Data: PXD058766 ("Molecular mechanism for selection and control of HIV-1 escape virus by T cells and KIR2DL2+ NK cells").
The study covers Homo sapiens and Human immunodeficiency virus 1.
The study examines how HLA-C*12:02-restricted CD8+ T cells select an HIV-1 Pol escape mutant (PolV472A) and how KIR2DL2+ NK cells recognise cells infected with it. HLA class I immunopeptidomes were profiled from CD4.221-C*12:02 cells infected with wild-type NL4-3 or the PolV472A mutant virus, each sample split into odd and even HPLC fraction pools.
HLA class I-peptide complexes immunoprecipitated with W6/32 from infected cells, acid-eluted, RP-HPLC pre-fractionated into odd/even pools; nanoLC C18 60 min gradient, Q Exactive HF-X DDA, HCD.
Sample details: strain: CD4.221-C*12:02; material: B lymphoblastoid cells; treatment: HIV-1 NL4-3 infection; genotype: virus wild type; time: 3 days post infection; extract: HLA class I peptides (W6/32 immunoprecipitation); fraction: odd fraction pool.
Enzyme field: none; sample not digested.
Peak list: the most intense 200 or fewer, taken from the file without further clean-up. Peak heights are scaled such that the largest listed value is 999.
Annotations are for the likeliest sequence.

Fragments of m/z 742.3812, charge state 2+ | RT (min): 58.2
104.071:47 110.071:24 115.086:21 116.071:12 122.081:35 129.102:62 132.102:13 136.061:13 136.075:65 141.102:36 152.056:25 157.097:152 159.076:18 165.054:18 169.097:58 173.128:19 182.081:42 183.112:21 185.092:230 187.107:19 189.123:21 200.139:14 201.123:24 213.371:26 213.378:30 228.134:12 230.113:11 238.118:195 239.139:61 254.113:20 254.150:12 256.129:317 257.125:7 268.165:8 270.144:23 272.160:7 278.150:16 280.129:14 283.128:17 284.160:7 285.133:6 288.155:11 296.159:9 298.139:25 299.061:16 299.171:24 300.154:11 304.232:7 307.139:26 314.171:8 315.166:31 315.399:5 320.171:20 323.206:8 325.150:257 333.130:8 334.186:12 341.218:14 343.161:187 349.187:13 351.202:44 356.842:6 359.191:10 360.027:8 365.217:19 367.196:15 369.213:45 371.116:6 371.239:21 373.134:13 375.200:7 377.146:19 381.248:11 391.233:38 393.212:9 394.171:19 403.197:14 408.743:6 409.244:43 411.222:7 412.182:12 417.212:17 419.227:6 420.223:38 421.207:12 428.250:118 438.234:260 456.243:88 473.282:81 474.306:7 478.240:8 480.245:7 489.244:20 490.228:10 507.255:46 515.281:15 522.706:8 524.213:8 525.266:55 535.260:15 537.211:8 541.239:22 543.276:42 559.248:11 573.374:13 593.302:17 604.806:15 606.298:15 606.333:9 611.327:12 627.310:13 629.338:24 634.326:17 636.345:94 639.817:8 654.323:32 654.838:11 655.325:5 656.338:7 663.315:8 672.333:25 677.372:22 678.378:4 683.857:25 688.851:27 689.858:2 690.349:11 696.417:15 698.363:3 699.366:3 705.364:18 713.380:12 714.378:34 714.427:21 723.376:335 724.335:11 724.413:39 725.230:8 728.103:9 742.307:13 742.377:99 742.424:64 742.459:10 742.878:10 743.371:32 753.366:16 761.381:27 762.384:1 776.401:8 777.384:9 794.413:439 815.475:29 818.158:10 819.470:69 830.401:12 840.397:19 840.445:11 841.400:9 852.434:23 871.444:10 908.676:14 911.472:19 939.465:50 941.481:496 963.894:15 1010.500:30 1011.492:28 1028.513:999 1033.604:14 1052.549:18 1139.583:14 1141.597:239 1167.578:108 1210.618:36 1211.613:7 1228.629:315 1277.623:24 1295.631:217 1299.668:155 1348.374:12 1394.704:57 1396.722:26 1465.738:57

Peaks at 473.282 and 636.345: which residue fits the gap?
Gap of 163.063 observed, consistent with residue mass 163.063 for tyrosine (Y).

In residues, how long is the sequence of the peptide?
Number of residues: 14.

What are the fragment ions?
imm Y: 136.075
int(PA-CO): 141.102
a2: 157.097
int(AS): 159.076
int(PA): 169.097
int(SL-CO): 173.128
int(SL-H2O): 183.112
b2: 185.092
y2: 189.123
int(SL): 201.123
a3: 228.134
b3-H2O: 238.118
int(ASL-H2O): 254.150
b3: 256.129
int(SLS-H2O): 270.144
int(ASL): 272.160
int(SLS): 288.155
y3-H2O: 299.171
y3-NH3: 300.154
a4: 315.166
int(YR): 320.171
b4-H2O: 325.150
b4: 343.161
int(ASLS): 359.191
int(PASL): 369.213
int(LSFA): 419.227
a5: 428.250
b5-H2O: 438.234
b5: 456.243
y4: 473.282
int(ASYR): 478.240
a6: 515.281
b6-H2O: 525.266
int(SYRQ): 535.260
b6: 543.276
y5: 636.345
b7-H2O: 672.333
b13-H2O 2+: 688.851
b7: 690.349
y6-H2O: 705.364
y6: 723.376
precursor 2+: 742.377
precursor 2+ M+1: 742.878
b8: 761.381
b8 M+1: 762.384
y7-H2O: 776.401
y7-NH3: 777.384
y7: 794.413
b9-H2O: 830.401
y8: 941.481
y9-H2O: 1010.500
y9: 1028.513
a11: 1139.583
y10: 1141.597
b11: 1167.578
y11-H2O: 1210.618
y11-H2O M+1: 1211.613
y11: 1228.629
b12-H2O: 1277.623
b12: 1295.631
y12: 1299.668
b13: 1394.704
y13: 1396.722

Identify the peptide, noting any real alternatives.
SPASLSFASYRQVA (very high)